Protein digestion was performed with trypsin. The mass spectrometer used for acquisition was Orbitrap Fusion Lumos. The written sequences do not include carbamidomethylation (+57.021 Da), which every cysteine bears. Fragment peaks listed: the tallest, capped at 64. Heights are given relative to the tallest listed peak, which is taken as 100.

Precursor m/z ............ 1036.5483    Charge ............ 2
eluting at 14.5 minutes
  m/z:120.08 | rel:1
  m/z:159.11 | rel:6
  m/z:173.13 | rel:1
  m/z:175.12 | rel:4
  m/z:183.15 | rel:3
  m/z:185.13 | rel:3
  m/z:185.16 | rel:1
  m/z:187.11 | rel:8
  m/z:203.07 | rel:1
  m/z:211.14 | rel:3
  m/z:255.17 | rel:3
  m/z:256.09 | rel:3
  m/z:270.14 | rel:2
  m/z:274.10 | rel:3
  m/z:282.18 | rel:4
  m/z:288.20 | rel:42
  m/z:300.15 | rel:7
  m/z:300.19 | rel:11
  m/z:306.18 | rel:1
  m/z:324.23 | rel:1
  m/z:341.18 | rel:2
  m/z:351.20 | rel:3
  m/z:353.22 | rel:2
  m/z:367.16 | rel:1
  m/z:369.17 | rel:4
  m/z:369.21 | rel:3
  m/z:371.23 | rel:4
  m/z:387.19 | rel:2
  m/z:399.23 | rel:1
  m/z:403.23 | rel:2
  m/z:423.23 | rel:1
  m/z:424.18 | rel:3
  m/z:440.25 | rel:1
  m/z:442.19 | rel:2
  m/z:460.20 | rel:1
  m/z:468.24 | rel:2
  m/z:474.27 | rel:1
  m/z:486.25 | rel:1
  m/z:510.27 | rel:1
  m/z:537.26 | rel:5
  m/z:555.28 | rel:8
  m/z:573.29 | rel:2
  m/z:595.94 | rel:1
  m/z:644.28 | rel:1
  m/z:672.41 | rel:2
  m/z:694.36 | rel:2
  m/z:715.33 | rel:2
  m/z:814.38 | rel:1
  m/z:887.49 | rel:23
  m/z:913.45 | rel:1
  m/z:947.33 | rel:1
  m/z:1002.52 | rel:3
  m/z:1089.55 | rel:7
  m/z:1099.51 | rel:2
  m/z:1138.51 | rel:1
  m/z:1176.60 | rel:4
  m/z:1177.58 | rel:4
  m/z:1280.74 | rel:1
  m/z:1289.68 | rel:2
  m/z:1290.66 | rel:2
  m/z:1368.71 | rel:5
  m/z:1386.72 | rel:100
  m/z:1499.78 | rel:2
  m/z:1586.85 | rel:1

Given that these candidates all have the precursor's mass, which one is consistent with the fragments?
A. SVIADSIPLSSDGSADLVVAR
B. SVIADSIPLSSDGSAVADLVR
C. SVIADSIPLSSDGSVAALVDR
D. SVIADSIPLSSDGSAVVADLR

The answer is D, SVIADSIPLSSDGSAVVADLR.

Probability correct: 0.99
Marked peaks:
ion	m/z
y1	175.12
y2	288.20
y3	403.23
y4	474.27
y6	672.41
y9	887.49
y10	1002.52
y11	1089.55
y12	1176.60
y13	1289.68
y14	1386.72
y16	1586.85
b2	187.11
b3	300.19
b4	371.23
b5	486.25
b6	573.29
b16	1499.78
y14-H2O	1368.71
b3-H2O	282.18
b4-H2O	353.22
b5-H2O	468.24
b6-H2O	555.28
a2	159.11
internal-IP-CO	183.15
internal-IA	185.13
internal-DS	203.07
internal-IP	211.14
internal-ADS-H2O	256.09
internal-ADS	274.10
internal-IAD	300.15
internal-IPL	324.23
internal-IADS	387.19